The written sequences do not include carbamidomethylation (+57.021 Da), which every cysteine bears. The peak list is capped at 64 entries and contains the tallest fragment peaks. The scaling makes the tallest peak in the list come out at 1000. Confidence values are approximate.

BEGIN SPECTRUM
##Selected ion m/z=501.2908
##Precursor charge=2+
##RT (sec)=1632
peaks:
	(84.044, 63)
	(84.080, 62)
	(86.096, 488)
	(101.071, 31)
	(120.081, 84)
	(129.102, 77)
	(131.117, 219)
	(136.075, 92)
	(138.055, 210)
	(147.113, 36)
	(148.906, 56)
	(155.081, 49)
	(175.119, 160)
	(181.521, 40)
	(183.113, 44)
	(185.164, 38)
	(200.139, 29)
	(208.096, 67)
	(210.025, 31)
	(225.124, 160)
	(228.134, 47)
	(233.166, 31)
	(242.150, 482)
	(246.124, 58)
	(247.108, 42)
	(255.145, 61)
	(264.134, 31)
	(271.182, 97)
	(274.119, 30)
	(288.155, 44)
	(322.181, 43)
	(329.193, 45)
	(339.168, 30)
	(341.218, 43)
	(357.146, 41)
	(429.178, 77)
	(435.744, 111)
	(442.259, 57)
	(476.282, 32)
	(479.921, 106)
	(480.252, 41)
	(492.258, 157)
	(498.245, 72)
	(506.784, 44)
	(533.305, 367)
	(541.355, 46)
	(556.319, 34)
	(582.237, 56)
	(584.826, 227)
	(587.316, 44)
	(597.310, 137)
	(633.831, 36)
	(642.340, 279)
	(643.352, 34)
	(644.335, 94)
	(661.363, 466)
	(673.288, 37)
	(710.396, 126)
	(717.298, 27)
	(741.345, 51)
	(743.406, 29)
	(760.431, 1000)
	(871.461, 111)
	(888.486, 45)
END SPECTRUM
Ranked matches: {"LQVQGSTLR": "99%"}
Modifications: none | Molecular formula: C42H76N14O14 | Monoisotopic mass: 1000.5665 Da | Precursor error: +0.5 ppm | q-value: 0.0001 | From protein: Uncharacterized protein (KIW84_055675, A0A9D4X133) | Precursor neutral mass: 1000.567 Da
Peak assignments: 175.119 is y1, 476.282 is y4, 533.305 is y5, 661.363 is y6, 760.431 is y7, 888.486 is y8, 242.150 is b2, 341.218 is b3, 643.352 is y6-H2O, 644.335 is y6-NH3, 322.181 is y6-H2O^2, 743.406 is y7-NH3, 871.461 is y8-NH3, 435.744 is y8-H2O^2, 225.124 is b2-NH3, 200.139 is int. QV-CO, 228.134 is int. QV, 84.044 is immonium Q-NH3, 86.096 is immonium L/I, 101.071 is immonium Q

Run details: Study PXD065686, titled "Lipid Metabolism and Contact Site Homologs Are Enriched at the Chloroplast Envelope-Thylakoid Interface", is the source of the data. Organism(s): Lathyrus oleraceus. Cleaved with trypsin. Tandem mass spectra were obtained on Orbitrap Eclipse.